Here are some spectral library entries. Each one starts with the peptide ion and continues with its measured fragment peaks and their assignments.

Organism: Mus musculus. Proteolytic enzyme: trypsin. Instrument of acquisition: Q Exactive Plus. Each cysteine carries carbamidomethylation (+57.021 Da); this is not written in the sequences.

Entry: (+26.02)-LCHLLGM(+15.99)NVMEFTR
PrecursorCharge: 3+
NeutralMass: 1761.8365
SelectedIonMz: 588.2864
moz: [129.102,130.086,136.075,147.113,155.117,157.133,175.119,183.149,185.128,186.124,201.123,207.113,215.139,218.149,227.102,251.150,259.140,261.090,276.166,298.121,300.137,423.234,435.180,437.197,522.286,534.267,548.263,550.281,552.276,661.347,663.365,683.316,693.301,718.372,720.382,782.387,867.422,896.428,963.455,981.452]
RelativeIntensity: [103,55,148,40,149,139,245,54,41,94,35,40,50,55,48,42,54,55,48,39,45,340,102,167,38,98,145,186,550,127,110,1000,41,221,142,126,94,42,113,46]
ion: [null,null,null,null,null,null,"y(1)",null,null,null,null,null,null,null,null,"internal HL","y(2)-NH3","internal ME","y(2)",null,"b(2)","y(3)",null,"b(3)","a(4)","y(4)-H2O",null,"b(4)","y(4)",null,"b(5)","y(5)",null,null,"b(6)","y(6)","b(7)","y(7)","b(8)-H2O","b(8)"]
Confidence: probable, 90%

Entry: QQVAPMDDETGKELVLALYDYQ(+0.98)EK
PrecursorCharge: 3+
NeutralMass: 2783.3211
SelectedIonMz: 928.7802
moz: [212.103,239.113,240.097,244.165,257.124,258.145,276.156,311.170,338.180,339.165,344.128,356.192,387.188,409.219,410.204,459.154,568.261,683.286,846.349,874.363,959.432,997.424,1003.401,1030.472,1032.488,1116.495,1143.550,1171.515,1179.561,1180.568,1187.565,1215.562,1242.625,1355.715,1399.675,1400.697,1484.747,1501.785,1614.882,1669.848]
RelativeIntensity: [108,389,623,650,317,145,148,398,273,1000,104,136,125,429,213,132,382,268,505,112,468,102,136,712,99,137,573,101,144,153,121,296,268,202,143,135,223,114,159,117]
ion: [null,"b(2)-H2O","b(2)-NH3",null,"b(2)","y(2)-H2O","y(2)",null,"b(3)-H2O","b(3)-NH3","internal PMD","b(3)","y(3)-H2O","b(4)-H2O","b(4)-NH3","internal PMDD","y(4)","y(5)","y(6)",null,"y(7)",null,null,"y(8)",null,null,"y(9)",null,"y(20)++",null,null,null,"y(10)","y(11)",null,null,"y(12)",null,null,null]
Confidence: confident, 98%